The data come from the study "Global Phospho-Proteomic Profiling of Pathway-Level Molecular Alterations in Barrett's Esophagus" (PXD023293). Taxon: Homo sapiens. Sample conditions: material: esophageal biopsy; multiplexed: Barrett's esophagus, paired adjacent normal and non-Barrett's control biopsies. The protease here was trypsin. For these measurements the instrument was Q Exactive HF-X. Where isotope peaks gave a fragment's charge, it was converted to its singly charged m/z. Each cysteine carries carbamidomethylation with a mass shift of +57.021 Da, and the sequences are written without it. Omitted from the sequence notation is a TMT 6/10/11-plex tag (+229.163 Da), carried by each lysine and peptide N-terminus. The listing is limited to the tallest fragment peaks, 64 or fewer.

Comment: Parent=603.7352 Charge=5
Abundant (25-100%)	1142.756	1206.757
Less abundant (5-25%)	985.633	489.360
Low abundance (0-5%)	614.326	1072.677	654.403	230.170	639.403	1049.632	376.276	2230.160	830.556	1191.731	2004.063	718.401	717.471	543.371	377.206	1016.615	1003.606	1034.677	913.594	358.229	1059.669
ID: ISILEPETGKDMSPYEAYKR - weak
Interpreted peaks:
ion	m/z
tag ion	230.170
b3	543.371
y13	2004.063
y15	2230.160